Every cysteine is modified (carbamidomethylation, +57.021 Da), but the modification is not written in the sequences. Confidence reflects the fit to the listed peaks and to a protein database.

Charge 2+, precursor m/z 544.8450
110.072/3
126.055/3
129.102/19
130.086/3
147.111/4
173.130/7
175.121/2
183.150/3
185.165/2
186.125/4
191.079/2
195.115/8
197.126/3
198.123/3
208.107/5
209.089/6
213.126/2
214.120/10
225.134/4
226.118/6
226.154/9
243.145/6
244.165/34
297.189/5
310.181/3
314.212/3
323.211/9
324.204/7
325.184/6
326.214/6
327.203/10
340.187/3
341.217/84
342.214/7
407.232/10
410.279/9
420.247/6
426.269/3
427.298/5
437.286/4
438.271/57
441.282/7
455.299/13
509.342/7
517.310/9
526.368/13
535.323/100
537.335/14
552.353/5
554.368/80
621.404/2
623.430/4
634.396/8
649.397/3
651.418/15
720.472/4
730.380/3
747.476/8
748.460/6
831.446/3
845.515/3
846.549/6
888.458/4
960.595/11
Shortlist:
#1 KNVLVPPPPK	0.99
Modified residues: none; Calculated monoisotopic mass: 1087.6754 Da; Bond coverage: 9 of 9; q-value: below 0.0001; Protein match: MARVEL domain-containing protein (G1TGT3); Protein positions: 305-314; Neutral mass: 1087.675 Da
Assigned peaks: {"y1-H2O+": 129.102, "y1-NH3+": 130.086, "y1+": 147.111, "NV-CO internal": 186.125, "PP internal": 195.115, "NV internal": 214.120, "b2-H2O+": 225.134, "b2-NH3+": 226.118, "y2-H2O+": 226.154, "b2+": 243.145, "y2+": 244.165, "a3+": 314.212, "b3-H2O+": 324.204, "b3-NH3+": 325.184, "b6++": 326.214, "NVL internal": 327.203, "y3+": 341.217, "b3+": 342.214, "NVLV internal": 426.269, "b4-H2O+": 437.286, "y4+": 438.271, "b4+": 455.299, "a5+": 526.368, "y5+": 535.323, "b5-NH3+": 537.335, "b5+": 554.368, "y6+": 634.396, "b6+": 651.418, "a7+": 720.472, "y7+": 747.476, "b7+": 748.460, "b8+": 845.515, "y8+": 846.549, "y9+": 960.595}

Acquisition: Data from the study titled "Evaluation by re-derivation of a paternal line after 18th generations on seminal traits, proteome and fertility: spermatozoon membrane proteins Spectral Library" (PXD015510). The origin of the sample is Oryctolagus cuniculus cuniculus. Conditions of this sample: strain: paternal line R; material: spermatozoa. Peptides were generated by digestion with trypsin. The measurements were made on TripleTOF 5600.